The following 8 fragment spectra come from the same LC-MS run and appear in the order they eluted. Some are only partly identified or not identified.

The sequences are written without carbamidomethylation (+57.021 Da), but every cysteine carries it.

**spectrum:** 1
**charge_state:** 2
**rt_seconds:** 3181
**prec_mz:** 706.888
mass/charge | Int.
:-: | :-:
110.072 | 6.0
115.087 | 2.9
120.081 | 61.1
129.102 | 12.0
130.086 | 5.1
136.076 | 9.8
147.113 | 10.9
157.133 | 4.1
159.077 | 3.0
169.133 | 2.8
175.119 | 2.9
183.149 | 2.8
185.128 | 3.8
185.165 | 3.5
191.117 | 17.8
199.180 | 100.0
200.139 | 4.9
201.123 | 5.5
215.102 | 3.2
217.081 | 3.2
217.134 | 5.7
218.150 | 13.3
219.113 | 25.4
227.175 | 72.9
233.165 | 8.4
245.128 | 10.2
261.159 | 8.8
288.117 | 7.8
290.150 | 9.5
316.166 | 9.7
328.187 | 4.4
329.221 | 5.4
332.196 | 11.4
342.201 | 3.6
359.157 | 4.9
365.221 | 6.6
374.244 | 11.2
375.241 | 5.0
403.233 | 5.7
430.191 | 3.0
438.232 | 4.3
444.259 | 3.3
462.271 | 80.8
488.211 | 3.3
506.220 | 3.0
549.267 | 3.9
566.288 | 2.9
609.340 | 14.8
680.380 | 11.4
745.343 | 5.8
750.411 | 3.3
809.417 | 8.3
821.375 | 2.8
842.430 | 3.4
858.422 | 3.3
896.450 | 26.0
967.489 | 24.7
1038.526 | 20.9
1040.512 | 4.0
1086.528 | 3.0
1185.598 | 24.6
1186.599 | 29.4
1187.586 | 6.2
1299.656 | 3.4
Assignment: ILFAASEAFPFAK with an M+1 precursor (prob. 99%)
Theoretical neutral mass: 1410.7547 Da
Intensity explained: 85%
Protein's organism: Pseudoramibacter alactolyticus
Annotated peaks:
120.081: immonium F
129.102: y1-18
130.086: y1-17
147.113: y1
159.077: int AS
191.117: int FA-28
199.180: a2
200.139: y2-18
201.123: y2-17
217.081: int SE
217.134: int FP-28
218.150: y2
219.113: int FA
227.175: b2
233.165: int LF-28
245.128: int FP
261.159: int LF
288.117: int ASE
290.150: int FAA
316.166: int AFP
332.196: int LFA
359.157: int AASE
365.221: y3
374.244: b3
403.233: int LFAA
444.259: y4-18
462.271: y4
609.340: y5
680.380: y6
809.417: y7
896.450: y8
967.489: y9
1038.526: y10
1185.598: y11
1186.599: y11 iso1

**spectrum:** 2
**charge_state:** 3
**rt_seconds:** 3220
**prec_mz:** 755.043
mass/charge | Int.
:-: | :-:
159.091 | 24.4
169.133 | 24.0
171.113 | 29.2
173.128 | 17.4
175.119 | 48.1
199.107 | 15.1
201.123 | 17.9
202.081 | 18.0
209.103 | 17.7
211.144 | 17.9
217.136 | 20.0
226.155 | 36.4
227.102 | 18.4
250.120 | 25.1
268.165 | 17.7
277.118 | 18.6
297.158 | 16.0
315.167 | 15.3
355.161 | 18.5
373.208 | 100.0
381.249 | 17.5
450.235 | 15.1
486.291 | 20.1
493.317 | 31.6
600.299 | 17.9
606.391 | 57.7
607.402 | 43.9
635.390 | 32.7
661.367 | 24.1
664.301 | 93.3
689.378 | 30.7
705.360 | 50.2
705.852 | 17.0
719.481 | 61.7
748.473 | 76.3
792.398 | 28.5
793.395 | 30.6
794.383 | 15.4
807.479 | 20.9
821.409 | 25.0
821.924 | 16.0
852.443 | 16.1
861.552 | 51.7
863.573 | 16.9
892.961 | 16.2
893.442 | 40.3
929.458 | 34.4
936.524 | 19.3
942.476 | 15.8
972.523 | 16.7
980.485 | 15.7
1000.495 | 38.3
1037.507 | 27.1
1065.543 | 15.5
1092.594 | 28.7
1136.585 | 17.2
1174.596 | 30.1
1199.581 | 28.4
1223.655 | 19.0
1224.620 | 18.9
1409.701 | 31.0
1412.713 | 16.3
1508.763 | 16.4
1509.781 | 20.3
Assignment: ISNYFEVGEMGVEHALLPEK with an M+1 precursor (prob. 99%)
Theoretical neutral mass: 2261.1038 Da
Intensity explained: 22%
Protein's organism: Pseudoramibacter alactolyticus
Annotated peaks:
173.128: a2
201.123: b2
297.158: b3-18
315.167: b3
373.208: y3
486.291: y4
705.360: y13(2+)
807.479: y7
892.961: y16(2+)
936.524: y8
1092.594: y10
1223.655: y11
1409.701: y13
1508.763: y14

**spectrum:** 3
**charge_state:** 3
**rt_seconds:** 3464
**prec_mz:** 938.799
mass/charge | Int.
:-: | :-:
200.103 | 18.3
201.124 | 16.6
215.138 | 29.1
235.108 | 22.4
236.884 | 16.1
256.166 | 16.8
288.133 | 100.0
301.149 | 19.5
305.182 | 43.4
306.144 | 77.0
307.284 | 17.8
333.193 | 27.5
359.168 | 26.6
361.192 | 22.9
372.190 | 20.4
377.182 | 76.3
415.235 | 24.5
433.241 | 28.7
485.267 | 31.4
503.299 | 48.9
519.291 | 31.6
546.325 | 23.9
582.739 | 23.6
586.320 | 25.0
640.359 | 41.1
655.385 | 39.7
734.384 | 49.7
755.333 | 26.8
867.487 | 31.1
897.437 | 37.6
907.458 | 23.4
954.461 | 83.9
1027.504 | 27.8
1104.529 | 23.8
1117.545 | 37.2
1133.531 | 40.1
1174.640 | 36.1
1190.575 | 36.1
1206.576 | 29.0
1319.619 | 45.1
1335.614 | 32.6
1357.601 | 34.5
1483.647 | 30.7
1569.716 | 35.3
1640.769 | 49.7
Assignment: none found

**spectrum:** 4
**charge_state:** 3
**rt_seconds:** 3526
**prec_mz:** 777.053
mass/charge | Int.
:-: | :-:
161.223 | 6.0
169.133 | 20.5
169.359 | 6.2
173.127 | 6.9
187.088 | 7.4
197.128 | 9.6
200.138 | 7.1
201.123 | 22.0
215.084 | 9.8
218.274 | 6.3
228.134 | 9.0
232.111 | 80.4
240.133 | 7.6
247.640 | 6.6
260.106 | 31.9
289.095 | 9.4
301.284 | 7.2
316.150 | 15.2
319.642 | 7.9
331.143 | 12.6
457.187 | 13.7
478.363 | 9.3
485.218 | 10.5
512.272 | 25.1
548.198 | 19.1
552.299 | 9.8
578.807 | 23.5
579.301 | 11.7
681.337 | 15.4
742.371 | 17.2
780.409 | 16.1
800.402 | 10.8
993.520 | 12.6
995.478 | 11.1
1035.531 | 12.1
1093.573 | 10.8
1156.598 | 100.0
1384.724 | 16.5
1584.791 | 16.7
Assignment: CVAGCPVSIDIPGFIHEVTEK with an M+1 precursor (prob. 90%)
Theoretical neutral mass: 2327.1290 Da
Intensity explained: 67%
Protein's organism: Pseudoramibacter alactolyticus
Annotated peaks:
169.133: int PV-28
173.127: int SI-28
197.128: int PV
201.123: int SI
228.134: int VAG
232.111: a2
260.106: b2
289.095: int AGC
316.150: int SID
331.143: b3
512.272: int PVSID
548.198: b5
578.807: y10(2+)
681.337: int PGFIHE
742.371: y6
1156.598: y10
1384.724: y12

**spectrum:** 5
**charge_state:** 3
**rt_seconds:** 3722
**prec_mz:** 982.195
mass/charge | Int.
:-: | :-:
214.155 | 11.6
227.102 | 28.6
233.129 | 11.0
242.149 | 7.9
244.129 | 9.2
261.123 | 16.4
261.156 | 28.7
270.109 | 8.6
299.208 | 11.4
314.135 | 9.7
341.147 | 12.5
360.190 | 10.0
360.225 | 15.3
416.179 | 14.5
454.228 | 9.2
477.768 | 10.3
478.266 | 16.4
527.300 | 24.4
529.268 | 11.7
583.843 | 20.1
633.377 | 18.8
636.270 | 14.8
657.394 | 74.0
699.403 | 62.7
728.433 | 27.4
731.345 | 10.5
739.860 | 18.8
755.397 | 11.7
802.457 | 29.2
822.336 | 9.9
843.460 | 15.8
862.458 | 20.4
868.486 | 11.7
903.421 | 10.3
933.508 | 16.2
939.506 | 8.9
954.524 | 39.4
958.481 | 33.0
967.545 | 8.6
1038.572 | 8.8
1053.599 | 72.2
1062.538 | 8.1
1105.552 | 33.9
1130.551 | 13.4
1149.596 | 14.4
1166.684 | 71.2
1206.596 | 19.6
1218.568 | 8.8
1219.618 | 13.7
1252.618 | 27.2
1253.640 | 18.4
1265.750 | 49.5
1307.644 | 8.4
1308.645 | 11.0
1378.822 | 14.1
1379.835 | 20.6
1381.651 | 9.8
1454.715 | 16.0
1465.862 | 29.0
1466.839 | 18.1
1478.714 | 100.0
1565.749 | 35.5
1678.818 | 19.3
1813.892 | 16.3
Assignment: KVAPLTGSAEVLVLSPEFFDDAPSIVNK with an M+1 precursor (prob. 99%)
Theoretical neutral mass: 2942.5641 Da
Intensity explained: 66%
Protein's organism: Pseudoramibacter alactolyticus
Annotated peaks:
227.102: int PE
244.129: y2-17
261.156: y2
299.208: b3
314.135: int SPE
360.225: y3
477.768: b10(2+)
478.266: b10(2+) iso1
527.300: b11(2+)
583.843: b12(2+)
633.377: b13(2+)
636.270: int PEFFD
657.394: y6
728.433: y7
731.345: y13-17(2+)
739.860: y13(2+)
843.460: y8
954.524: b10
958.481: y9
1053.599: b11
1105.552: y10
1166.684: b12
1252.618: y11
1265.750: b13
1378.822: b14
1379.835: b14 iso1
1381.651: y12
1465.862: b15
1478.714: y13
1565.749: y14
1678.818: y15

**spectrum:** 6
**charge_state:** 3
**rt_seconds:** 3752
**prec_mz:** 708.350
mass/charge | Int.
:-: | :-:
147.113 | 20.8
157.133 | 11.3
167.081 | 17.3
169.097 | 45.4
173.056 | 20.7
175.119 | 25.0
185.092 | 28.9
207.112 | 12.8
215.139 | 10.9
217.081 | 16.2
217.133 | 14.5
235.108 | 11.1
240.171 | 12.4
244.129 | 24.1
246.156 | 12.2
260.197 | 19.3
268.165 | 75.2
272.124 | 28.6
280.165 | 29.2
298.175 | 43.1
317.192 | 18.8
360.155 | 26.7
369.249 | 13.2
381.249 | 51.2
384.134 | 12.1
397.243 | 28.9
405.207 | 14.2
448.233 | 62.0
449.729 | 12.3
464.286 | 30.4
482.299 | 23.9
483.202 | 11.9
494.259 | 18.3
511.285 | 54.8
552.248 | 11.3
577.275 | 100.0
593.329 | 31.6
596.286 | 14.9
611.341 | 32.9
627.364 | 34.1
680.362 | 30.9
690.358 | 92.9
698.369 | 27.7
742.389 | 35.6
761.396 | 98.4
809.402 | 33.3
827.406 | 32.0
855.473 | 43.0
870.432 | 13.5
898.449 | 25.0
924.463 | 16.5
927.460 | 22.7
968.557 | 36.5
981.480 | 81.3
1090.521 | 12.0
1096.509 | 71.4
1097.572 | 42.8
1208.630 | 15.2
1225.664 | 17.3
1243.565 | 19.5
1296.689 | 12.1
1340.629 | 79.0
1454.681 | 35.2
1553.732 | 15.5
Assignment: DGVPSIVNPFDGYALEMAAR with an M+1 precursor (prob. 98%)
Theoretical neutral mass: 2121.0201 Da
Intensity explained: 53%
Protein's organism: Pseudoramibacter alactolyticus
Annotated peaks:
167.081: int PS-18
173.056: b2
175.119: y1
185.092: int PS
207.112: int YA-28
235.108: int YA
244.129: a3
246.156: y2
272.124: b3
280.165: int PSI-18
298.175: int PSI
317.192: y3
360.155: int PFD
397.243: int VPSI
448.233: y4
511.285: int PSIVN
577.275: y5
690.358: y6
761.396: y7
924.463: y8
981.480: y9
1096.509: y10
1243.565: y11
1340.629: y12
1454.681: y13
1553.732: y14

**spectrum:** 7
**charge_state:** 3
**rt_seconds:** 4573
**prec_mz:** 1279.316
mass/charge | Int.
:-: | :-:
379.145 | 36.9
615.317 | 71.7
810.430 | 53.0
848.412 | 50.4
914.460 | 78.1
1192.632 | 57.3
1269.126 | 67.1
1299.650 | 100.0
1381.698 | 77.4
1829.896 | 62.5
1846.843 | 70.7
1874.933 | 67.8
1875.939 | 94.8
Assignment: VLTMDLHSNQIQGFFDIPLDHLAGGSIIADYFASK with an M+2 precursor (prob. 60%)
Annotated peaks:
615.317: y5
810.430: b7
914.460: y8
1299.650: y13
1846.843: b16
1874.933: y18
1875.939: y18 iso1

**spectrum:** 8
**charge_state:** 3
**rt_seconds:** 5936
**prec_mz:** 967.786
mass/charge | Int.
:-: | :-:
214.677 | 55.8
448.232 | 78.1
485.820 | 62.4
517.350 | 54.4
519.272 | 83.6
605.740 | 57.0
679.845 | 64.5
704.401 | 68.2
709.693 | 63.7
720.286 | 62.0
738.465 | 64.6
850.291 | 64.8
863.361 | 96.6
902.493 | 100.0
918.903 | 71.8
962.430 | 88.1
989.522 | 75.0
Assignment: TGLSMDDM(ox)DLIELNEAFSAQALACIR with an M+1 precursor (prob. 30%) or TGLSMDDM(ox)DLIELN(deam)EAFSAQALACIR (prob. 15%) or TGLSM(ox)DDMDLIELNEAFSAQALACIR with an M+1 precursor (prob. 15%)
Annotated peaks (top candidate):
448.232: y3
519.272: y4
720.286: b7
902.493: y8
989.522: y9

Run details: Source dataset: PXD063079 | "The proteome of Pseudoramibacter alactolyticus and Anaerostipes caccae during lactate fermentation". Species in the dataset: Anaerostipes caccae and Pseudoramibacter alactolyticus. The sample: material: cells; time: mid-exponential phase. enzyme=trypsin. Spectra from Q Exactive, fragmentation method HCD.